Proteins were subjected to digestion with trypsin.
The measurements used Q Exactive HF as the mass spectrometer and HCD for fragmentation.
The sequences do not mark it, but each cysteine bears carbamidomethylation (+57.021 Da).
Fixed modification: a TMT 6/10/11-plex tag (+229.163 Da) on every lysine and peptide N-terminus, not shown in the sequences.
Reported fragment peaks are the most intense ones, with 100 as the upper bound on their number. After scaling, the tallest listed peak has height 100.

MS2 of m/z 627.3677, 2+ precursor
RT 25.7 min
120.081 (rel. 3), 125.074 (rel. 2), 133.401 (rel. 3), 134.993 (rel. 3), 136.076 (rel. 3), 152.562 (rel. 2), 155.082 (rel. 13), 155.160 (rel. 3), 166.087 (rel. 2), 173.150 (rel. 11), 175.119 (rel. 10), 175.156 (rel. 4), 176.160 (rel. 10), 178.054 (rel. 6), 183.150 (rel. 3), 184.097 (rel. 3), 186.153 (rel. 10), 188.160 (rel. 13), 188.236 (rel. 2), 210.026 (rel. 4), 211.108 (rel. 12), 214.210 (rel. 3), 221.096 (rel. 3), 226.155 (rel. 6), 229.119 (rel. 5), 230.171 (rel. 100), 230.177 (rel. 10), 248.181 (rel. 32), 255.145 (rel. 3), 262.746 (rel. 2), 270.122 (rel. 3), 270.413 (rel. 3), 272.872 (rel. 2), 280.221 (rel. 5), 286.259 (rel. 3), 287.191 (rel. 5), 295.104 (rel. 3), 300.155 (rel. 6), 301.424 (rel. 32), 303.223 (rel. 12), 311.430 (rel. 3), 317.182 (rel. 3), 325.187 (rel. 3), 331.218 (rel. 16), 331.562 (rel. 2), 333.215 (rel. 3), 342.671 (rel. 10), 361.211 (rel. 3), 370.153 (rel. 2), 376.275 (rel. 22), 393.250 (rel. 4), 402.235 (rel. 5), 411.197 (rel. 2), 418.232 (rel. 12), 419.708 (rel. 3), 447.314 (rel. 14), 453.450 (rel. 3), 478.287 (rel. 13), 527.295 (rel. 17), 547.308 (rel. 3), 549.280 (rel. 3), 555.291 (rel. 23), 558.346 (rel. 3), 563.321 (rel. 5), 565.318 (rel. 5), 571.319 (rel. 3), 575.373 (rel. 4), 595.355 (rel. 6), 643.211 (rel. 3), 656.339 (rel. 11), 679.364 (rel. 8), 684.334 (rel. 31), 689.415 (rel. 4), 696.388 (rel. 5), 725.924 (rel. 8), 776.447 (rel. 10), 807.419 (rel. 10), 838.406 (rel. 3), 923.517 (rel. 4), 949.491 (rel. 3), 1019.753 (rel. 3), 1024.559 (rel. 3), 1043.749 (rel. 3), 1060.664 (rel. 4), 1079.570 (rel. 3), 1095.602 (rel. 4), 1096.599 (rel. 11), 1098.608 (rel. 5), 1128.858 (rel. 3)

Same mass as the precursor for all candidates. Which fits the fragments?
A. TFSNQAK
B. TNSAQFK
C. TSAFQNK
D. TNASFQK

Choice A, TFSNQAK.

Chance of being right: 99%
Interpreted peaks:
230.171: intact tag
376.275: y_1
331.218: b_1
447.314: y_2
478.287: b_2
303.223: a_1
807.419: b_5
776.447: y_5
679.364: b_4
565.318: b_3
575.373: y_3
689.415: y_4
923.517: y_6
120.081: imm(F)
547.308: b_3-H2O
558.346: y_3-NH3